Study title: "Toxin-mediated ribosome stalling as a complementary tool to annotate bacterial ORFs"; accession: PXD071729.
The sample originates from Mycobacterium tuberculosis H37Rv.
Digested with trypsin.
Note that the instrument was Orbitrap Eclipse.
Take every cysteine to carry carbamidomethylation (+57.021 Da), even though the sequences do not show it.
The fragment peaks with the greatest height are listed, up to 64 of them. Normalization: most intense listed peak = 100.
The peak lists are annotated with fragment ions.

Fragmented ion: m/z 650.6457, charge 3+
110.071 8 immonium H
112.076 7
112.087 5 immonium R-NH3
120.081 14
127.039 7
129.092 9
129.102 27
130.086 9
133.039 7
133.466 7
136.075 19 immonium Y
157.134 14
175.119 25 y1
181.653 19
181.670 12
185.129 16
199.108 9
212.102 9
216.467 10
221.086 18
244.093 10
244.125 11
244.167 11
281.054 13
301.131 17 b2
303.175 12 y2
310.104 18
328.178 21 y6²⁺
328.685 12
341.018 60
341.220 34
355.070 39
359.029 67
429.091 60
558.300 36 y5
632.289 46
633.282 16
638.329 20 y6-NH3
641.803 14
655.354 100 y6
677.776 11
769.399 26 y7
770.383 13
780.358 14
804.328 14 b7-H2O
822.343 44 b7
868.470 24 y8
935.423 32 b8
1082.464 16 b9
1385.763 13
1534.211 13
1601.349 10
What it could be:
#1 YHEYGTAIM[+15.9949]VNPPGTQR 99%
Modified residues: oxidation on M9; Elemental formula: C85H128N24O27S; Calculated mass: 1948.9101 Da; Intensity explained: 38%; Bonds covered: 9 of 16; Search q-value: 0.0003; Protein match: Acetoacetate decarboxylase (Rv3519, O53564); Location: 72-88; Species: Mycobacterium tuberculosis; Measured neutral mass: 1948.915 Da; Order not fixed by the main ion series: Y1-H2, E3-A7, P13-T15